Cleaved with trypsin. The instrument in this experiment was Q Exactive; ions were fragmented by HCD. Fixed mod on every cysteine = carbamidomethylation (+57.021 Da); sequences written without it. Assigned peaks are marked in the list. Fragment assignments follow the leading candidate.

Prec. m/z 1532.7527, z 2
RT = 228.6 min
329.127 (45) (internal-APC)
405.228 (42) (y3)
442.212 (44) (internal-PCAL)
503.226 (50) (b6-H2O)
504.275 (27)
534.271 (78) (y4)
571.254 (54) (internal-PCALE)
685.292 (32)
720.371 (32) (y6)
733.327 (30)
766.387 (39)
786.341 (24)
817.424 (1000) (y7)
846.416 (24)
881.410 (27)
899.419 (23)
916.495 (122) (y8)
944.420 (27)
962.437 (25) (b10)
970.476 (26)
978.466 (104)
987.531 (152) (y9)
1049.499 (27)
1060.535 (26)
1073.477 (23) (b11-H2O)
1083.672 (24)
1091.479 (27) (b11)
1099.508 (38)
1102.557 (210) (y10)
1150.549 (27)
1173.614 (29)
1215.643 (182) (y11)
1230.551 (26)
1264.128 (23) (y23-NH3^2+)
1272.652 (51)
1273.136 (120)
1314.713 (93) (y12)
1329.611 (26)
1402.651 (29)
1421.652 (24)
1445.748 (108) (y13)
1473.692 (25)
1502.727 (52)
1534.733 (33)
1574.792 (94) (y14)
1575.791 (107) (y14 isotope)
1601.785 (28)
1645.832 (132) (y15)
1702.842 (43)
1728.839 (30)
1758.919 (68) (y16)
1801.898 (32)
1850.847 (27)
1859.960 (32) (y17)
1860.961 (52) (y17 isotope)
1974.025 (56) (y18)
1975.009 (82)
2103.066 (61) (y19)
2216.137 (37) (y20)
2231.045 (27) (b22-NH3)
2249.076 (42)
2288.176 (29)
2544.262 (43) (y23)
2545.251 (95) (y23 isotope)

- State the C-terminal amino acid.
  Arginine, R.

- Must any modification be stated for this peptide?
  Modifications to report: none.

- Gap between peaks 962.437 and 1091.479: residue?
  With a residue mass of 129.043, glutamate (E) matches the gap of 129.042.

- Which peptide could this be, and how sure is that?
  GTSFGAPCALENTLAEMVIDAVPSVEMVR [almost certain, 99%]

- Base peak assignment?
  Peak m/z 817.424 -> y7: the last 7 residues (PSVEMVR), charge 1+.

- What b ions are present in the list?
  b10 and b11.